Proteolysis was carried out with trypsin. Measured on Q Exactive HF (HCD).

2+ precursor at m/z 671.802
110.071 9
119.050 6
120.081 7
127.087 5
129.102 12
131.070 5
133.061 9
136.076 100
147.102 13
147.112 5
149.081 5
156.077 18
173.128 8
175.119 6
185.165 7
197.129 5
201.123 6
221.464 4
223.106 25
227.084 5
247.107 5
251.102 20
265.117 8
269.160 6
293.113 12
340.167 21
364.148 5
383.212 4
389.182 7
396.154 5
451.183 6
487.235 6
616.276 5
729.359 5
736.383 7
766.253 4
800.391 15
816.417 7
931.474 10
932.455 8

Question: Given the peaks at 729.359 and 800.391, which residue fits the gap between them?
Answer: The two peaks differ by 71.032; this matches alanine (A), residue mass 71.037.

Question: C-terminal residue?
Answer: Histidine, i.e. H.

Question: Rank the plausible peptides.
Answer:
#1 YSYEALEM[Oxidation]ALH [99%]

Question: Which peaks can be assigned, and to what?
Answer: immonium H at 110.071, immonium Y at 136.076, y1+ at 156.077, a2+ at 223.106, b2+ at 251.102, int. YE-CO at 265.117, y2+ at 269.160, int. YE at 293.113, int. YEA at 364.148, b3-H2O+ at 396.154, int. SYEA at 451.183, y4+ at 487.235, y5+ at 616.276, y6+ at 729.359, y7+ at 800.391

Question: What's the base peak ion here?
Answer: The peak at m/z 136.076 is assigned to immonium Y, which represents the immonium ion of tyrosine.

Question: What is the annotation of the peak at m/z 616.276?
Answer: Peak at m/z 616.276, assigned y5+: the last 5 residues (EMALH), charge 1+.